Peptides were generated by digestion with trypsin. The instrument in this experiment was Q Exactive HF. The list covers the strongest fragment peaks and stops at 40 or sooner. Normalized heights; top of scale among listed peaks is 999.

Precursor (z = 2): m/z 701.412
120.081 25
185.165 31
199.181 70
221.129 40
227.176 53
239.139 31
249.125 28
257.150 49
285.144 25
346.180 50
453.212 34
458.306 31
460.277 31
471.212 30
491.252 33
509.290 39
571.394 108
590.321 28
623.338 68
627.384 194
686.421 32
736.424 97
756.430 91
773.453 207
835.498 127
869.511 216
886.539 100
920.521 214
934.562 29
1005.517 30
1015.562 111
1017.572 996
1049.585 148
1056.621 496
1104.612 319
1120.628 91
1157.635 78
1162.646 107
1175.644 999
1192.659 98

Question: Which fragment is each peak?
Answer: imm F 120.081, a(2) 199.181, b(2) 227.176, y(4) 458.306, y(9)++ 509.290, y(5) 571.394, y(6) 686.421, y(7)-NH3 756.430, y(7) 773.453, y(8) 920.521, y(9) 1017.572, y(10) 1104.612, y(11)-H2O 1157.635, y(11) 1175.644

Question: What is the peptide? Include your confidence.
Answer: LIASPFSDLAVLR
ID confidence: near certain, 99%

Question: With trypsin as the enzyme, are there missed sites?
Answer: Zero missed sites.

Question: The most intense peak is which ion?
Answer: That's y(11) at m/z 1175.644, in other words the last 11 residues (ASPFSDLAVLR), charge 1+.